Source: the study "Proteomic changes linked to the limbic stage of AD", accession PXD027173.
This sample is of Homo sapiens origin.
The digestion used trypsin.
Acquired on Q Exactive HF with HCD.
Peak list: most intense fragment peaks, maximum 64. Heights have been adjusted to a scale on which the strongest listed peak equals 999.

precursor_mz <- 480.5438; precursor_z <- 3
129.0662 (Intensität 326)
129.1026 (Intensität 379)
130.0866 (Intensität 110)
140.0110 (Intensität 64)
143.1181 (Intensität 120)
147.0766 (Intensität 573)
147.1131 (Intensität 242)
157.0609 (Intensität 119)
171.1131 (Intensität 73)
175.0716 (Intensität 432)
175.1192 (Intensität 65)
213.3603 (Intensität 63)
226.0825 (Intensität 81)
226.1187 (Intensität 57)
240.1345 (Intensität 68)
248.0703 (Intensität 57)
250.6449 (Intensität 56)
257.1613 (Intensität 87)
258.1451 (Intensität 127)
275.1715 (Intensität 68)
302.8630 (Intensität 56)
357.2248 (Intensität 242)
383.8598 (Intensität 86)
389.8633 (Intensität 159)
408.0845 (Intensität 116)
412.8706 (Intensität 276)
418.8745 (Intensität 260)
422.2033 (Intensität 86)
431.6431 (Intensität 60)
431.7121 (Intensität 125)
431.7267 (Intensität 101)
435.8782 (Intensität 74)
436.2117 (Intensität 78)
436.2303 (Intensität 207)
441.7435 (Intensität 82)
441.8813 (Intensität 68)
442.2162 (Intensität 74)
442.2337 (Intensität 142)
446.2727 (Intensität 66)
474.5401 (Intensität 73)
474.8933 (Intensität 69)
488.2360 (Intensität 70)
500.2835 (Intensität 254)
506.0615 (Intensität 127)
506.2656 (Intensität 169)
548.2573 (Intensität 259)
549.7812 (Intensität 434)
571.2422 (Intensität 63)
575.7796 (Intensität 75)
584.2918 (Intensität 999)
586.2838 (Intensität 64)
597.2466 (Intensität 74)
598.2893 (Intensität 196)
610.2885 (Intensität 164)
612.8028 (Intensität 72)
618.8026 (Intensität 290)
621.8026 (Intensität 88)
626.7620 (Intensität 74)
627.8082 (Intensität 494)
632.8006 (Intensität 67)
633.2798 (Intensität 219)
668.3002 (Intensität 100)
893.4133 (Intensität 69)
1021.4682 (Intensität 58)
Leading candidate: SSS[Phospho]SERPEPQQK (confidence 0.85) / SSSS[Phospho]ERPEPQQK (confidence 0.15)
The fragments leave the site open.
Formula: C54H91N18O26P
Theoretical neutral mass: 1438.6090 Da
Precursor mass error: +0.4 ppm
Bond coverage: 7 of 11
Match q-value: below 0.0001
Taxon: Homo sapiens
Neutral mass: 1438.610 Da
Residues the ladder does not order: R6-E8, P9-Q10
Fragment annotation (best match):
129.10,y1-H2O
130.09,y1-NH3
147.08,a2
147.11,y1
157.06,b2-H2O
175.07,b2
226.12,internal PQ
250.64,y4 2+
257.16,y2-H2O
258.15,y2-NH3
275.17,y2
441.74,y7 2+
474.54,precursor-H2O 3+
500.28,y4
506.27,y8 2+
549.78,y9 2+
584.29,y10-H3PO4 2+
627.81,y11-H3PO4 2+
633.28,y10 2+